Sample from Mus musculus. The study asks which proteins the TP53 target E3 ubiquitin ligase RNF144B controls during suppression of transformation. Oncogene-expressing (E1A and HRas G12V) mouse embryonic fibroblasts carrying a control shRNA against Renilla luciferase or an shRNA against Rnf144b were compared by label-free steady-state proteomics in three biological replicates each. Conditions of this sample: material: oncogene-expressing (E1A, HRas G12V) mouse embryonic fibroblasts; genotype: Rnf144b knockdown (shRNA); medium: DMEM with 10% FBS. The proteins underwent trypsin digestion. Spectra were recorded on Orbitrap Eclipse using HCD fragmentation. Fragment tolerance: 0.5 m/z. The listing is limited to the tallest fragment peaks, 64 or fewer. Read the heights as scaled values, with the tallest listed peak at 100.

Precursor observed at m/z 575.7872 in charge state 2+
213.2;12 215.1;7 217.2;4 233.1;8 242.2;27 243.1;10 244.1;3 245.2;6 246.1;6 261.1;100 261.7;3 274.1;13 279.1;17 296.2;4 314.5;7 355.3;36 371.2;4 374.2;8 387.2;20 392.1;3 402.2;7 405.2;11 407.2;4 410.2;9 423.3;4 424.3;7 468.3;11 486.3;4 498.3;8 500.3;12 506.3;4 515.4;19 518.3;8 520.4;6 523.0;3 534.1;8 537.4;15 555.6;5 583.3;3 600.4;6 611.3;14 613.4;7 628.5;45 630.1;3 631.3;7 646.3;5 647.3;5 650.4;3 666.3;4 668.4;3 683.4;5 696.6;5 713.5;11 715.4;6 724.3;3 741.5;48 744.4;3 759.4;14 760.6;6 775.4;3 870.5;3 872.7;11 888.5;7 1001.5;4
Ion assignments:
- y2, 279.1
- y3, 410.2
- y5, 683.4
- b2, 242.2
- b3, 355.3
- b4, 468.3
- b5, 628.5
- b6, 741.5
- b8, 1001.5
- y2-H2O, 261.1
- y3-H2O, 392.1
- b5-NH3, 611.3
- a5, 600.4
- a6, 713.5
Proposed sequence: IQLLC(cam)LMEM
Match confidence: firm, 99%
Other contenders: none
PTMs: carbamidomethylation on C5
Formula: C49H87N11O14S3
Monoisotopic mass: 1149.5596 Da
Mass error: +0.2 ppm
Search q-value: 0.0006
Protein match: 26S proteasome non-ATPase regulatory subunit 13 (Psmd13, Q9WVJ2)
Position in protein: 272-280
Organism: Mus musculus
Measured neutral mass: 1149.560 Da
Specificity: one end was not made by the enzyme